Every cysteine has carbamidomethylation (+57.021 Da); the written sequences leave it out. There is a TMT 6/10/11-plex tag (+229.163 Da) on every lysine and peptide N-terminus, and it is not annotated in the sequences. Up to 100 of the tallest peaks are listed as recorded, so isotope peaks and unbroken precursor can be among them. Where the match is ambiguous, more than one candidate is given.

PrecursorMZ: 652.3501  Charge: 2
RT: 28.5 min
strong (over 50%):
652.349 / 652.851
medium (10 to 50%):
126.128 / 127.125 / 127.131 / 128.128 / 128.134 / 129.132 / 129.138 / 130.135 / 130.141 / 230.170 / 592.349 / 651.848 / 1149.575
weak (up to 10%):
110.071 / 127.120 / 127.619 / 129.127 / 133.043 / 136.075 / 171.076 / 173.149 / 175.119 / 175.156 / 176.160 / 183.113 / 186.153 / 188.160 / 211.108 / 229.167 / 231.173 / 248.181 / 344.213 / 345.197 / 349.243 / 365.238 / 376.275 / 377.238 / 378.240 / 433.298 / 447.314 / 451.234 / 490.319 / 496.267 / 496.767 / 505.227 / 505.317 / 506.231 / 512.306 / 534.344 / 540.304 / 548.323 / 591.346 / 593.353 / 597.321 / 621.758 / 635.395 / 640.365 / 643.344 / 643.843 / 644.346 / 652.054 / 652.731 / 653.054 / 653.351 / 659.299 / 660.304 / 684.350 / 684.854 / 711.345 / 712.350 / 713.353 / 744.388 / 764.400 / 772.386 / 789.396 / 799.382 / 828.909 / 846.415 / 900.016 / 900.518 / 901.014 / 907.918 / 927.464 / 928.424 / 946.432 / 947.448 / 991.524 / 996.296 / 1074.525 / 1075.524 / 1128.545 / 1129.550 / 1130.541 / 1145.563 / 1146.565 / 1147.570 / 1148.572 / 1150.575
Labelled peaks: 376.275 [y1 +K], 505.317 [y2 +E], 592.349 [y3 +S], 764.400 [y5 +GD], 927.464 [y6 +Y], 377.238 [b1 +F], 540.304 [b2 +Y], 597.321 [b3 +G], 712.350 [b4 +D], 799.382 [b5 +S], 928.424 [b6 +E], 349.243 [a1], 512.306 [a2], 684.350 [a4], 643.344 [precursor-H2O++], 652.349 [precursor++], 136.075 [imm Y], 230.170 [tag ion], 126.128 [tag reporter], 127.120 [tag reporter], 127.125 [tag reporter], 127.131 [tag reporter], 128.128 [tag reporter], 128.134 [tag reporter], 129.127 [tag reporter], 129.132 [tag reporter], 129.138 [tag reporter], 130.135 [tag reporter], 130.141 [tag reporter], 231.173 [tag ion iso1], 378.240 [b1 iso1], 593.353 [y3 iso1], 643.843 [precursor-H2O++ iso1], 644.346 [precursor-H2O++ iso2], 652.851 [precursor++ iso1], 653.351 [precursor++ iso2], 713.353 [b4 iso1]
Call: FYGDSEK (high)
PTMs: only the fixed ones
Formula: C54[13C]8H92N10[15N]2O18
Monoisotopic mass: 1302.6862 Da
Bond coverage: 6 of 6
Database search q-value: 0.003

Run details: The sample originates from Eriocheir sinensis. Recorded for this sample: material: androgenic gland. The digestion used trypsin. Recorded with HCD fragmentation (instrument: Q Exactive HF).